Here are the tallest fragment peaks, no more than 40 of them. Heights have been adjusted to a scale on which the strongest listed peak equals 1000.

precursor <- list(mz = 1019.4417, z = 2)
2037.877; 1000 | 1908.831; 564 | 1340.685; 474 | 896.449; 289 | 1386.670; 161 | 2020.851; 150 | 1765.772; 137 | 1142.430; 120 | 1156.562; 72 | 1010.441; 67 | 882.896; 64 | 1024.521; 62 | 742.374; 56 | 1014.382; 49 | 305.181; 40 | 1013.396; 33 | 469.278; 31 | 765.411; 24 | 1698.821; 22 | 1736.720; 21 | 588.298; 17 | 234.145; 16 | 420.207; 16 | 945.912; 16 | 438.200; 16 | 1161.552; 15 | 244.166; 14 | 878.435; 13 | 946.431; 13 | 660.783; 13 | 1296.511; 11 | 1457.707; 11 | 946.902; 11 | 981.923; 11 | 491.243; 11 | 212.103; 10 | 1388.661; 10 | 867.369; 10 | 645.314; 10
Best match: ATC(gsh)APQHGAPGPGPADASK
Estimated probability: 85%
Other possibilities: another sequence or form, 15%
Error: +0.4 ppm
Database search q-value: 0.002
Measured neutral mass: 2036.869 Da
Order not shown by the fragments: A1-C3, P5-Q6, G8-A9, P10-G11, S18-K19
Assigned peaks: [(212.103, "int. GPG"), (234.145, "y2"), (305.181, "y3"), (420.207, "y4"), (438.200, "int. PGPAD"), (491.243, "y5"), (588.298, "y6"), (645.314, "y7"), (742.374, "y8"), (867.369, "b16(2+)"), (878.435, "y10-H2O"), (896.449, "y10"), (1010.441, "prec-H2O(2+)"), (1014.382, "b7"), (1024.521, "y12"), (1142.430, "b9"), (1161.552, "y13"), (1296.511, "b11"), (1386.670, "y15"), (1457.707, "y16"), (2037.877, "prec")]

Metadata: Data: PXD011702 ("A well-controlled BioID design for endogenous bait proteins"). This one is from Homo sapiens. Recorded for this sample: strain: HCT116; material: cells; treatment: doxorubicin and biotin; dose: doxorubicin 1 µM; biotin 50 µM; time: 24 h; medium: McCoy's 5A with dialyzed FBS; extract: streptavidin enrichment of biotinylated proteins. Enzymatic digestion was performed using trypsin. Acquisition was done on Q Exactive. Fragments with a clear isotope pattern were recalculated as singly charged ions.